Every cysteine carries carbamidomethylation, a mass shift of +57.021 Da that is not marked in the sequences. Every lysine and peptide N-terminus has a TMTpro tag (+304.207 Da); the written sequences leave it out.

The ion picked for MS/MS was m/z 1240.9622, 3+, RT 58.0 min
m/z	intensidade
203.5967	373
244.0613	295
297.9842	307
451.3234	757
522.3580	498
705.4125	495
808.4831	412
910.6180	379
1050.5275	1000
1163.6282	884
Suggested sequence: ALESSEELLETANQTLQASDSEDFSQAAK [toss-up]
Observed mass: 3719.865 Da
What each peak is:
1050.5275: b7
1163.6282: b8
451.3234: y1
522.3580: y2
705.4125: b4
808.4831: y5

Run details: Sample source (organism): Mus musculus. Recorded for this sample: material: medial prefrontal cortex. Proteins were cut into peptides with trypsin. The measurements were made on Orbitrap Fusion Lumos.